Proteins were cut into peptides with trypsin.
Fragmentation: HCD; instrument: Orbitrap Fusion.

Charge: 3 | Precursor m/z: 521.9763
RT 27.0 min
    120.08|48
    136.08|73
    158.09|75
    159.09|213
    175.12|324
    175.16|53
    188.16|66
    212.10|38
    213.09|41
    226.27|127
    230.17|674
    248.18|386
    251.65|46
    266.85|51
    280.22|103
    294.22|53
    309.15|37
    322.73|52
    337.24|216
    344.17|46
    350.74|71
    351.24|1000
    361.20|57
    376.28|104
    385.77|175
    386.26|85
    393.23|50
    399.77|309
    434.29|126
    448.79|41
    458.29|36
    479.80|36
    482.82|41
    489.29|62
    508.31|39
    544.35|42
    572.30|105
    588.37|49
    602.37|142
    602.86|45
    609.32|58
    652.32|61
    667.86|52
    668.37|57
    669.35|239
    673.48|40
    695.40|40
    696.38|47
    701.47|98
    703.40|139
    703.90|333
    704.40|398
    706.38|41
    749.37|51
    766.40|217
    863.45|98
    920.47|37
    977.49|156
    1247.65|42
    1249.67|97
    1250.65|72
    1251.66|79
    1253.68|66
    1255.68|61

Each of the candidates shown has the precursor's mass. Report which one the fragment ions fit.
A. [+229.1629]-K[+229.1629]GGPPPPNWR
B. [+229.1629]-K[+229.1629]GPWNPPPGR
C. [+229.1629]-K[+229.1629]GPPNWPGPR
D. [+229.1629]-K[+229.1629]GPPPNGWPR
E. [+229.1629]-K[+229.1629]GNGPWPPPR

The answer is A. The b and y ion matches total 15 for A, 6 for B, 6 for C, 6 for D and 6 for E.

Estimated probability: 0.99
Fragment ions: 175.12 is y1 | 361.20 is y2 | 572.30 is y4 | 669.35 is y5 | 766.40 is y6 | 863.45 is y7 | 920.47 is y8 | 977.49 is y9 | 294.22 is b1²⁺ | 322.73 is b2²⁺ | 701.47 is b3 | 351.24 is b3²⁺ | 399.77 is b4²⁺ | 602.37 is b8²⁺ | 695.40 is b9²⁺ | 158.09 is y1-NH3 | 344.17 is y2-NH3 | 652.32 is y5-NH3 | 749.37 is y6-NH3 | 212.10 is internal-PN | 309.15 is internal-PPN | 159.09 is imm(W) | 230.17 is cleaved tag